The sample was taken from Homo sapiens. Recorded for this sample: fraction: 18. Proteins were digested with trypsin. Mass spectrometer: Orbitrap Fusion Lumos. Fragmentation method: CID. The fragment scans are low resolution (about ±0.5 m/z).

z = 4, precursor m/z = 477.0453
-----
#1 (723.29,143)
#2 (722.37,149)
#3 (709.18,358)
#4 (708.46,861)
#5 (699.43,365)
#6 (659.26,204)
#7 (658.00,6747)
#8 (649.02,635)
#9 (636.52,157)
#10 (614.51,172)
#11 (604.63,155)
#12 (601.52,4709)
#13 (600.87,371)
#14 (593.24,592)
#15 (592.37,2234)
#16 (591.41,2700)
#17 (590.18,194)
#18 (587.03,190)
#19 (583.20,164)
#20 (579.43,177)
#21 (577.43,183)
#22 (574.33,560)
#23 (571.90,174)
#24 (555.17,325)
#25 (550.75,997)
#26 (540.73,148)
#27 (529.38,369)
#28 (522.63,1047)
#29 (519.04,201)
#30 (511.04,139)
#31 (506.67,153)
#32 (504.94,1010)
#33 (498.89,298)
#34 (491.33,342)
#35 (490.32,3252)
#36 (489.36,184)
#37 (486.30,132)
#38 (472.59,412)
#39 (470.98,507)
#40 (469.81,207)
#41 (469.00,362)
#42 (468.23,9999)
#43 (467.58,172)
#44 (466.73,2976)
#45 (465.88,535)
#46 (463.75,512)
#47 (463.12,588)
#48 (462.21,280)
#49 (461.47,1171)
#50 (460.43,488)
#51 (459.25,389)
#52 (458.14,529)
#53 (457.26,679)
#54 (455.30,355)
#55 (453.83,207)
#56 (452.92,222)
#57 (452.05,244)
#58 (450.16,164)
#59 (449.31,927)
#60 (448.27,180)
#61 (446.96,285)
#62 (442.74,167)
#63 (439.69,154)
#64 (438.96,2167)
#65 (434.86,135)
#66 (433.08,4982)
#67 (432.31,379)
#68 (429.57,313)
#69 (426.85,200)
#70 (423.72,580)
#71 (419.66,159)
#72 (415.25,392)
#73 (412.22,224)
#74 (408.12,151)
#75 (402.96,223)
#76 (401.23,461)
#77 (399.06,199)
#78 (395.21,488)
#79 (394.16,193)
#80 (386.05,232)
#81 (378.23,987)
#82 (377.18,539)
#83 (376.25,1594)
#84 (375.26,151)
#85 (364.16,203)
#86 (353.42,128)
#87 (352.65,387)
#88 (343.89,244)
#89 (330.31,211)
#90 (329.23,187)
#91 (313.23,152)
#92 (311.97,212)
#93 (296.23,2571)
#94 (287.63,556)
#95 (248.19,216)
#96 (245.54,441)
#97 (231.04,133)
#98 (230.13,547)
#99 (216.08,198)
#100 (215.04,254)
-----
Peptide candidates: {"[TMT6plex]-LK[TMT6plex]DDLGTITNK[TMT6plex]": 0.99}
PTMs: a TMT 6/10/11-plex tag on the N-terminus, a TMT 6/10/11-plex tag on K2 and a TMT 6/10/11-plex tag on K11; Molecular formula: C76[13C]12H152N17[15N]3O25; Mass error: -1.6 ppm; Share of listed intensity explained: 34%; Backbone bonds with an ion: 6 of 10; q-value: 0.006; From protein: Dystonin (DST, Q03001); Protein positions: 1119-1129; Neutral mass: 1904.152 Da; Order not shown by the fragments: L1-L5
Ions assigned:
296.23 → y3++
376.25 → y1
377.18 → y1 13C
490.32 → y2
491.33 → y2 13C
522.63 → b5++
550.75 → b6++
591.41 → y3
601.52 → b7++
658.00 → b8++
708.46 → b9++